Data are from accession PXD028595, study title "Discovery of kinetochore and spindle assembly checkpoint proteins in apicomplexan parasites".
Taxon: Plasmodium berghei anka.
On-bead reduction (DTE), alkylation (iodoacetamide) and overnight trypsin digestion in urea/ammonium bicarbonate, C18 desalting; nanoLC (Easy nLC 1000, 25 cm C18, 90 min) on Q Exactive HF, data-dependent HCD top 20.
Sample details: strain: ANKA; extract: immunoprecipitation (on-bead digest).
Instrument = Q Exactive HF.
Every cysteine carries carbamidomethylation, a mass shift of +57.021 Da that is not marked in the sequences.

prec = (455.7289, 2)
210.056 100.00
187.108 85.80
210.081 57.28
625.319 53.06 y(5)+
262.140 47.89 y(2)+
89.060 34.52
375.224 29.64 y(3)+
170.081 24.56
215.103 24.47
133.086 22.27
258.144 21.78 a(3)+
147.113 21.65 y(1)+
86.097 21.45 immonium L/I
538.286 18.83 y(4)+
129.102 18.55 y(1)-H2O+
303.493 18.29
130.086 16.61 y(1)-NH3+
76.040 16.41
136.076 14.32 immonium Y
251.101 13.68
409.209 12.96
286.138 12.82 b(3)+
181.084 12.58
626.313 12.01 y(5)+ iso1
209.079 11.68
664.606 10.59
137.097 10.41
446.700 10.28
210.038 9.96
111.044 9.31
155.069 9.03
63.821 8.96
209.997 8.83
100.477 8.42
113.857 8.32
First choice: GDLSYLN[+0.9840]K
Estimated confidence: 0.99
Modifications: deamidation on N7
Molecular formula: C40H63N9O15
Theoretical neutral mass: 909.4444 Da
Precursor mass error: -1.2 ppm
Explained intensity: 35%